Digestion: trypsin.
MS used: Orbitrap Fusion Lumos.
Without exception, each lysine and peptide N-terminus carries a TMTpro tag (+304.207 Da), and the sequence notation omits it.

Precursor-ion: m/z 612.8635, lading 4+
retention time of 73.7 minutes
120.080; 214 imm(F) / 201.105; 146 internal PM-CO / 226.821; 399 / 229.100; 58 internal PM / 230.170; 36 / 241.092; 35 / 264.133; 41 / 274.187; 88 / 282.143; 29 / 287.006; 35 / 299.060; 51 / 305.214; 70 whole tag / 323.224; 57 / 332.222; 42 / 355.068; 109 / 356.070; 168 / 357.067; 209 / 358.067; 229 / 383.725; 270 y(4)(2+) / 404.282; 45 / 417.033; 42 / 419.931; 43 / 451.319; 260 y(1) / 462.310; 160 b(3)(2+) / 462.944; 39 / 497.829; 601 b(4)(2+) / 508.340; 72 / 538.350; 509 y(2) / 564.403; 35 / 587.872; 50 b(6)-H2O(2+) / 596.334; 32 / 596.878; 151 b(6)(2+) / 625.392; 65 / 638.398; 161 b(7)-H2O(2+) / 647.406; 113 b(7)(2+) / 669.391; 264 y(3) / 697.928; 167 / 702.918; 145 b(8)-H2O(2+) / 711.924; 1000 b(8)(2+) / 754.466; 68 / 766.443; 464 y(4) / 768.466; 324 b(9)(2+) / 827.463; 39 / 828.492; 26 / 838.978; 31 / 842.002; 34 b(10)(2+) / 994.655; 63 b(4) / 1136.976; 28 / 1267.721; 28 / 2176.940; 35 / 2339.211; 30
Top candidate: SKVAPTTELFPMSK
Confidence: confident, 99%
Alternative assignments: -
Modified residues: only the fixed ones | Molecular formula: C93[13C]21H189N19[15N]6O30S | Theoretical neutral mass: 2447.4280 Da | Explained intensity: 68% | Precursor neutral mass: 2447.425 Da